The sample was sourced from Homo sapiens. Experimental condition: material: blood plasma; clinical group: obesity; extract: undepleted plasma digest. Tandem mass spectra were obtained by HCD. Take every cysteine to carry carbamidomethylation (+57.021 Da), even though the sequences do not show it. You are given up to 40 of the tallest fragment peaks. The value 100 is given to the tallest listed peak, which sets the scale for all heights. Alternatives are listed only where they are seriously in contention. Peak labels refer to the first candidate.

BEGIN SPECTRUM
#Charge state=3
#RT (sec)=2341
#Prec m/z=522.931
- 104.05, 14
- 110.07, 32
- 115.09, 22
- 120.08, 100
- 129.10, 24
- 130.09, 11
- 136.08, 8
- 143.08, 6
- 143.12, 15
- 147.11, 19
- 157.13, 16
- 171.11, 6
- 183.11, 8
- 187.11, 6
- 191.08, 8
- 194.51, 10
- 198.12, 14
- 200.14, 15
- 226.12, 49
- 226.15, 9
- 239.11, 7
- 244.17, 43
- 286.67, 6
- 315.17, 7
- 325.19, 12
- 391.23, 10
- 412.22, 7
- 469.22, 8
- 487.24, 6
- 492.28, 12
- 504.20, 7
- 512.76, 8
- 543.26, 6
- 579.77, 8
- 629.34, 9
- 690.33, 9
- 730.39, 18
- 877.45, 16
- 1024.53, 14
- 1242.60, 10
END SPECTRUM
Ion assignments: y1 +K 147.11; y2 +P 244.17; y3 +F 391.23; y4 +T 492.28; y5 +H 629.34; y5²⁺ 315.17; y6 +T 730.39; y7 +F 877.45; y8 +F 1024.53; y8²⁺ 512.76; y10 +SM 1242.60; b2 +PQ 226.12; b3 +V 325.19; b4 +S 412.22; b5 +M 543.26; b6 +F 690.33; y1-H2O 129.10; y1-NH3 130.09; y2-H2O 226.15; b10-H2O²⁺ 579.77; a2 198.12; internal VS 187.11; internal TH 239.11; imm M 104.05; imm H 110.07; imm F 120.08
Proposed peptide: PQVSMFFTHTFPK
Match probability: 99%
Bonds covered: 11 of 12
Protein: Histidine-rich glycoprotein (HRG, P04196)
Taxon: Homo sapiens
Measured neutral mass: 1565.771 Da
Order not shown by the fragments: P1-Q2